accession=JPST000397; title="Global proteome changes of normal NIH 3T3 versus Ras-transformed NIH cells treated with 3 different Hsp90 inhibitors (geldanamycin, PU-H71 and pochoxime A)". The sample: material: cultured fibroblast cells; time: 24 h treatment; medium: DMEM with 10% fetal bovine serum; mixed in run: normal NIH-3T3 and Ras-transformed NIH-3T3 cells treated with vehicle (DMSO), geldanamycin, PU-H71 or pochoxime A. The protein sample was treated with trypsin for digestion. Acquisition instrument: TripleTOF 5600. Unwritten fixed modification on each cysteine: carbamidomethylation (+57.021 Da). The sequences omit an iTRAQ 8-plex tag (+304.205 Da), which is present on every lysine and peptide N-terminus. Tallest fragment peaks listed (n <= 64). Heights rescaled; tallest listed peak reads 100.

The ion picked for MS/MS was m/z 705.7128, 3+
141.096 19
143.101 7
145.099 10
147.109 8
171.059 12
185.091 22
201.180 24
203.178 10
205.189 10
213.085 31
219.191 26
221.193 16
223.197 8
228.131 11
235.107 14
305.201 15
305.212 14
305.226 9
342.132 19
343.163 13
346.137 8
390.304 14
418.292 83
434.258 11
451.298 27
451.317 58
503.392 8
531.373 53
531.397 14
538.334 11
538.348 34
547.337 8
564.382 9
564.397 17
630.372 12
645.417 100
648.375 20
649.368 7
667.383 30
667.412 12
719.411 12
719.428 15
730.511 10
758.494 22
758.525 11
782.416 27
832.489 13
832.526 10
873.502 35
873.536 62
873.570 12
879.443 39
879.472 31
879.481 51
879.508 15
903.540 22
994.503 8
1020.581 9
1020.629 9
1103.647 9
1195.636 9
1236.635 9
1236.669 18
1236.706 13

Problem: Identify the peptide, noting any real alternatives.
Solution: LINIDFTDPDESK
Chance of being right: 0.99

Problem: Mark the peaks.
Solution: 185.091 [int. DP-28]; 213.085 [int. DP]; 228.131 [int. IN]; 305.212 [whole tag]; 390.304 [a1]; 418.292 [b1]; 451.317 [y1]; 503.392 [a2]; 531.373 [b2]; 538.348 [y2]; 645.417 [b3]; 649.368 [y3-18]; 667.383 [y3]; 730.511 [a4]; 758.494 [b4]; 782.416 [y4]; 873.536 [b5]; 879.472 [y5]; 994.503 [y6]; 1020.581 [b6]; 1103.647 [b7-18]; 1236.669 [b8]

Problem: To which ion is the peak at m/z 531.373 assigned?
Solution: The peak at m/z 531.373 is b2: the first 2 residues (LI), charge 1+.